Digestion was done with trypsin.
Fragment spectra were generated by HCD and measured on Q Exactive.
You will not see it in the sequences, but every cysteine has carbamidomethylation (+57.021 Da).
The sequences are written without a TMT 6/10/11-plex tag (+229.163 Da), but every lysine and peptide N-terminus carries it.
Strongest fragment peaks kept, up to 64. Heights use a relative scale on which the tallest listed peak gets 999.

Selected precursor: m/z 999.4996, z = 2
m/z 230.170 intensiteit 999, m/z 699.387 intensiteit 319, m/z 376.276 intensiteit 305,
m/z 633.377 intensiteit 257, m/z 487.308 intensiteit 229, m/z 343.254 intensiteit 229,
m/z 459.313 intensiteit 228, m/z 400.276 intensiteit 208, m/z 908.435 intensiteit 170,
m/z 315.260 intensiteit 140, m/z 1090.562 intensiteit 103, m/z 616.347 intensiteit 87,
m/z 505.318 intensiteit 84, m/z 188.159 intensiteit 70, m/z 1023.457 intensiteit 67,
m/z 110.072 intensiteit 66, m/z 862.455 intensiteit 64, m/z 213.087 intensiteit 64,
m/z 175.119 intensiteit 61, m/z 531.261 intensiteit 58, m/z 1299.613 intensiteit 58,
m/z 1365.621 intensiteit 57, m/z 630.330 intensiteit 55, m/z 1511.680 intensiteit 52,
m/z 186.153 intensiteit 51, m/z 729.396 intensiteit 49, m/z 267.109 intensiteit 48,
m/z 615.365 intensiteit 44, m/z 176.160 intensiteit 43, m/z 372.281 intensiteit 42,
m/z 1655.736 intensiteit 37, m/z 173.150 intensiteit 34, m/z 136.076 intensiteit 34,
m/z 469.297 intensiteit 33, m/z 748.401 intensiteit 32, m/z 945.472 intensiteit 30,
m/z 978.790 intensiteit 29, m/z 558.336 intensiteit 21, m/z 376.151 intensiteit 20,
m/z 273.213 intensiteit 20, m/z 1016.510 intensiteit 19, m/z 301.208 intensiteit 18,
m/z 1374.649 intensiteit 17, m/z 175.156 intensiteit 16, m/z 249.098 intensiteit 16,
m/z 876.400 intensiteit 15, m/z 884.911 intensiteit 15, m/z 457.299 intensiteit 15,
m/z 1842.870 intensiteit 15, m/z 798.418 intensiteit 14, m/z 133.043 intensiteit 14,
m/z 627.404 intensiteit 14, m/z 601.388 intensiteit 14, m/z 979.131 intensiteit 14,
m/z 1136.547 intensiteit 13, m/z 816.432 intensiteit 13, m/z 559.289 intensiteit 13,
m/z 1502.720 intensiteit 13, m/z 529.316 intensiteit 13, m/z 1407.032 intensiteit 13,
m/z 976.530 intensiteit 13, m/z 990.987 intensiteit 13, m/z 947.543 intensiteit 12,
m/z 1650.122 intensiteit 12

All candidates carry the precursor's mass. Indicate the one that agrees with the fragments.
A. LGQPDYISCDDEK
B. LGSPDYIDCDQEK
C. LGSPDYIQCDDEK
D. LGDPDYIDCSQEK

LGSPDYIDCDQEK (B). Matched b and y fragment ions: 5 for A, 17 for B, 12 for C and 7 for D.

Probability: 99%
Fragment annotation: 230.170 = cleaved tag, 699.387 = b5, 376.276 = y1, 633.377 = y3, 487.308 = b3, 343.254 = b1, 459.313 = a3, 400.276 = b2, 908.435 = y5, 315.260 = a1, 1090.562 = b8, 616.347 = y3-NH3, 505.318 = y2, 1023.457 = y6, 862.455 = b6, 213.087 = int PD, 1299.613 = y8, 1365.621 = b10, 1511.680 = y10, 615.365 = y3-H2O, 372.281 = a2, 1655.736 = y12, 136.076 = Imm-Y, 469.297 = b3-H2O, 748.401 = y4, 376.151 = int PDY, 133.043 = Imm-C(cam), 1136.547 = y7, 990.987 = p-NH3++